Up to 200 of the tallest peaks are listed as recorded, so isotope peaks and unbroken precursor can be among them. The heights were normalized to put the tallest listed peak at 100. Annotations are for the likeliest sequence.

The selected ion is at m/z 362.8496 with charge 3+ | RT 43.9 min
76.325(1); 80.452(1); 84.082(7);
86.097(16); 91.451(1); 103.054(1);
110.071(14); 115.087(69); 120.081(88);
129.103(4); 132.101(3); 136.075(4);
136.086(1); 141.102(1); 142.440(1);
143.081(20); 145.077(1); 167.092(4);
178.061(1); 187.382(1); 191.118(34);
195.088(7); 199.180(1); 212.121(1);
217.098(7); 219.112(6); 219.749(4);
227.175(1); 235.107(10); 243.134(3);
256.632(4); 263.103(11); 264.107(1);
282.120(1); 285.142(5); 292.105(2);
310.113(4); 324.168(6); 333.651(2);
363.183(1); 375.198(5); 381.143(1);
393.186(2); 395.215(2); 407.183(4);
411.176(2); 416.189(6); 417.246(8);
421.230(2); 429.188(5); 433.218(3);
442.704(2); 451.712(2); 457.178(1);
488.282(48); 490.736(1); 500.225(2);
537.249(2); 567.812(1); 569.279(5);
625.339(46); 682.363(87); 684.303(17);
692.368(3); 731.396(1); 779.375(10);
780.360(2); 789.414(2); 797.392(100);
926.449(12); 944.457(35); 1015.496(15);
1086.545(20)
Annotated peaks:
mz,ion
132.101,y1 +L
417.246,y3 +RE
488.282,y4 +A
625.339,y5 +H
682.363,y6 +G
797.392,y7 +D
944.457,y8 +F
1015.496,y9 +A
143.081,b2 +AA
243.134,y2-H2O
779.375,y7-H2O
780.360,y7-NH3
926.449,y8-H2O
115.087,a2
167.092,int(GH-CO)
191.118,int(AF-CO)
195.088,int(GH)
219.112,int(AF)
235.107,int(FD-CO)
263.103,int(FD)
310.113,int(DGH)
86.097,immonium L/I
110.071,immonium H
120.081,immonium F
264.107,int(FD) 13C
Best candidate: AAFDGHAREL
Estimated probability: 99%
Chemical formula: C47H71N15O15; Mass error: +1.4 ppm; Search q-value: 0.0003; From protein: Inositol 1,4,5-trisphosphate receptor-interacting protein-like 2 (ITPRIPL2, Q3MIP1); Organism: Homo sapiens; Precursor neutral mass: 1085.527 Da; Order not fixed by the main ion series: R8-E9

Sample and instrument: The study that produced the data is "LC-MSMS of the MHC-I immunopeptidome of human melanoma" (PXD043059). Species: Homo sapiens. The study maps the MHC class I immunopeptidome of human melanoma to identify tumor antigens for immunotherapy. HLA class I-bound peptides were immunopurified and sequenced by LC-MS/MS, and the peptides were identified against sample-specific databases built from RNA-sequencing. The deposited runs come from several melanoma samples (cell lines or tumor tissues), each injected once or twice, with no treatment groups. Sample conditions: extract: MHC class I immunoprecipitated peptides. The peptides were measured without protease digestion. Recorded on orbitrap.